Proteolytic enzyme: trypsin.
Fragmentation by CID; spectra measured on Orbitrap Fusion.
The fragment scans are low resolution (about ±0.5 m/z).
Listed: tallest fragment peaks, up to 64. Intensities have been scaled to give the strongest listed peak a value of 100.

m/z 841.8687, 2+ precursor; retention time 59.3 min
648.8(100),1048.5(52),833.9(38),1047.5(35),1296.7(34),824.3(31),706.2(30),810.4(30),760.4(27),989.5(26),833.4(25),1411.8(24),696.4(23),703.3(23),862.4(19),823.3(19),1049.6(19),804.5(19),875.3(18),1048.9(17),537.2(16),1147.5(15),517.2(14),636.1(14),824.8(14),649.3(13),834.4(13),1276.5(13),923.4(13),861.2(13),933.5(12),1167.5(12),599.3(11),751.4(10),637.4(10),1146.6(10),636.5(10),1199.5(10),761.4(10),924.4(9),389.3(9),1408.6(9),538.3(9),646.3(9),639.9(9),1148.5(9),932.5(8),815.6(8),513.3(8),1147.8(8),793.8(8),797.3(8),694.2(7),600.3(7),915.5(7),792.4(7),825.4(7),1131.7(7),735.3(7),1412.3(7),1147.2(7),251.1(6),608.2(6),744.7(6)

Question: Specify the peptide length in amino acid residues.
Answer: A total of 14 residues.

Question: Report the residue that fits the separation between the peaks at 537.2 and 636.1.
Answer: gap=98.9; residue=valine (V); residue mass=99.1

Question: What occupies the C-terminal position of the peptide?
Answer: Lysine, symbol K.

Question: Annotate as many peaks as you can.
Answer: [(1047.5, "y9"), (760.4, "y6"), (537.2, "b4"), (517.2, "y4"), (636.1, "b5"), (1276.5, "b11-18"), (923.4, "b8"), (861.2, "y7"), (751.4, "b6"), (1146.6, "y10"), (761.4, "y6 13C"), (924.4, "b8 13C"), (389.3, "y3"), (646.3, "y5"), (932.5, "y8"), (915.5, "y8-17"), (251.1, "a2"), (608.2, "a5")]

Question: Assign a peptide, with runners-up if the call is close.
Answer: DYEEVDATNEQLEK (confident)